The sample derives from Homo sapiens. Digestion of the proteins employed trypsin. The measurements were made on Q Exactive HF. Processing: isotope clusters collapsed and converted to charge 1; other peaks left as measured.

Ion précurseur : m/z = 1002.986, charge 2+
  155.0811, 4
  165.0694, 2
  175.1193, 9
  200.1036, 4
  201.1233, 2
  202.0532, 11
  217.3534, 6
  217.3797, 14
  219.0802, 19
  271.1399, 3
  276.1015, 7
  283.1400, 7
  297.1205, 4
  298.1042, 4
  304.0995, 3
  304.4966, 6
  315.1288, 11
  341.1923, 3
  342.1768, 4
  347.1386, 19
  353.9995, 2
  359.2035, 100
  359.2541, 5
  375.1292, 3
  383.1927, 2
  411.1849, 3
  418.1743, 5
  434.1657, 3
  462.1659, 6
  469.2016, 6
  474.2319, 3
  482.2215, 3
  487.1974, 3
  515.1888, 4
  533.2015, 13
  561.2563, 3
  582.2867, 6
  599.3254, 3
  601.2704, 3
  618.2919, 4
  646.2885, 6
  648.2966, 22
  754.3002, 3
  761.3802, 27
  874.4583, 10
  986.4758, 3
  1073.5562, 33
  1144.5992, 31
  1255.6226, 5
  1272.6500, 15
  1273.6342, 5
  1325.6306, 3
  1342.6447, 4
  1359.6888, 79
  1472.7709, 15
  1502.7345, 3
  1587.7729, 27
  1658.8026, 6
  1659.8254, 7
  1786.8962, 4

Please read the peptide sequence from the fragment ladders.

The neutral mass of the precursor (m/z 1002.986, 2+) is 2003.957 Da.

Stepping through the y ions from the C-terminus, beginning from water plus a proton (19.018):
y1 175.1193: +156.1015 = R
y3 359.2035: +184.0842 = a gap that could be P + S
y4 474.2319: +115.0284 = D
y5 561.2563: +87.0244 = S
y6 648.2966: +87.0403 = S
y7 761.3802: +113.0836 = L/I
y8 874.4583: +113.0781 = L/I
y10 1073.5562: +199.0979 = a gap that could be A + Q
y11 1144.5992: +71.0430 = A
y12 1272.6500: +128.0508 = Q
y13 1359.6888: +87.0388 = S
y14 1472.7709: +113.0821 = L/I
y 1786.8962: +314.1253 = a gap that could be Q + W
Gap between the last y ion and the whole peptide (MH+): 218.07 = a gap that could be A + M(+15.99), or M + S

b-ion series, N-terminus onward, starting at 1.007 (a proton):
b2 219.0802: +218.0729 = a gap that could be A + M(+15.99), or M + S
b3 347.1386: +128.0584 = Q
b4 418.1743: +71.0357 = A
b5 533.2015: +115.0272 = D
b6 646.2885: +113.0870 = L/I

Sequence with mass gaps: (218.0729 Da)QADLSQA(199.0979 Da)LLSSD(184.0842 Da)R. L = Leu or Ile.

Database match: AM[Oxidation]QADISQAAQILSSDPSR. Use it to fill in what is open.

- AM[Oxidation]: calculated 218.073, observed 218.0729
- AQ: calculated 199.096, observed 199.0979
- PS: calculated 184.085, observed 184.0842
The peptide's calculated mass is 2003.958 Da.

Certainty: almost certain, 99%
Peak assignments: {"155.0811": "b2-CH4SO", "175.1193": "y1", "200.1036": "internal QA", "201.1233": "internal IS", "219.0802": "b2", "271.1399": "internal QAA", "276.1015": "internal M[Oxidation]Q", "283.1400": "b3-CH4SO", "315.1288": "internal QAD", "341.1923": "y3-H2O", "342.1768": "y3-NH3", "347.1386": "b3", "359.2035": "y3", "418.1743": "b4", "462.1659": "internal M[Oxidation]QAD", "469.2016": "b5-CH4SO", "474.2319": "y4", "515.1888": "b5-H2O", "533.2015": "b5", "561.2563": "y5", "582.2867": "b6-CH4SO", "618.2919": "a6", "646.2885": "b6", "648.2966": "y6", "761.3802": "y7", "874.4583": "y8", "1073.5562": "y10", "1144.5992": "y11", "1255.6226": "y12-NH3", "1272.6500": "y12", "1342.6447": "y13-NH3", "1359.6888": "y13", "1472.7709": "y14", "1786.8962": "y17"}